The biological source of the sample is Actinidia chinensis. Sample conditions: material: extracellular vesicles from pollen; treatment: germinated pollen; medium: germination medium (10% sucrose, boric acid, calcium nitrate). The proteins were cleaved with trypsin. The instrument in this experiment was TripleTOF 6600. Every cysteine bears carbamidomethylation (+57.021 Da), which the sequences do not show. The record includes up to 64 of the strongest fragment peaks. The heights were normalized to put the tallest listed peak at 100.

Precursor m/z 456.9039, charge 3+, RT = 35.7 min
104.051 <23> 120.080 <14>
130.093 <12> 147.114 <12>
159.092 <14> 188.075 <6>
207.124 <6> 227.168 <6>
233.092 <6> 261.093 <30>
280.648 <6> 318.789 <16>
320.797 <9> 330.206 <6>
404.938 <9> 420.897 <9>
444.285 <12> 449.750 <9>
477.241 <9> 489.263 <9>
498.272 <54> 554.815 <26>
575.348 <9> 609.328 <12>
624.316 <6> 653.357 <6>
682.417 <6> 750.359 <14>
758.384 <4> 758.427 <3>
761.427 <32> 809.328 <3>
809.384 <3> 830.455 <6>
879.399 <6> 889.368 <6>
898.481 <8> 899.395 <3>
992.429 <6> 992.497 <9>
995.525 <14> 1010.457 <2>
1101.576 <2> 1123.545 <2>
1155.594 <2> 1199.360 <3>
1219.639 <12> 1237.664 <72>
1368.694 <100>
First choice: MELPHWTDIVK
Posterior probability: 0.99
Formula: C63H97N15O17S
Share of listed intensity explained: 55%
Precursor neutral mass: 1367.690 Da
Residues whose order the peaks leave open: T7-D8
Assigned peaks:
104.051,M immonium
147.114,y1
159.092,W immonium
233.092,a2
261.093,b2
449.750,y7^2+
489.263,y8-H2O^2+
498.272,y8^2+
554.815,y9^2+
575.348,y5
750.359,internal PHWTDI
761.427,y6
898.481,y7
992.429,b8-H2O
995.525,y8
1010.457,b8
1123.545,b9
1219.639,y10-H2O
1237.664,y10